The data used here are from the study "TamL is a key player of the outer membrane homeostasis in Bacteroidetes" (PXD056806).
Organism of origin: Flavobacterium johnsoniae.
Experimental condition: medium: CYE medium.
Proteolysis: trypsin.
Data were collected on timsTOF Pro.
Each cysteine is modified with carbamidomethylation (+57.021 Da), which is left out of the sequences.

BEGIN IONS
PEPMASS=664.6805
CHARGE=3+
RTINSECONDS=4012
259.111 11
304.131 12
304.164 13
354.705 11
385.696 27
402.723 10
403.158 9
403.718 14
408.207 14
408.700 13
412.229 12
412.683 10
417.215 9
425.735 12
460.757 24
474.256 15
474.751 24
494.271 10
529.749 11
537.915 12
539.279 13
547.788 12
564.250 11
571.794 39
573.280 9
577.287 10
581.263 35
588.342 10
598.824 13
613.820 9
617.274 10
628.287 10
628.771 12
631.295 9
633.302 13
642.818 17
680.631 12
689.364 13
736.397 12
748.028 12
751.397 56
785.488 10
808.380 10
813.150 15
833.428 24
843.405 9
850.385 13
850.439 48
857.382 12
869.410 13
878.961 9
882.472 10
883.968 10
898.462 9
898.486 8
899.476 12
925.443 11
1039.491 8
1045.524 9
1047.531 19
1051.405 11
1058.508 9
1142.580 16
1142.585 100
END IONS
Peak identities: y5+ = 588.342, y6+ +Y = 751.397, y7+ +F = 898.462, y8+ +F = 1045.524, y9+ +P = 1142.585, y9++ = 571.794, b4+ = 494.271, b7+ +ENL = 850.439, b8++ +P = 474.256, b9++ +F = 547.788, b7-NH3+ = 833.428, b7-NH3++ = 417.215, b9-NH3++ = 539.279
Proposed peptide: HVKEENLPFFYQELAK
Est. probability: 90%
Chemical formula: C94H138N22O26; Monoisotopic mass: 1991.0153 Da; Matched intensity: 35%; Bond coverage: 6 of 15; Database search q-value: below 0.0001; Measured neutral mass: 1991.020 Da; Order taken from the database: H1-E4, E5-L7, Q12-K16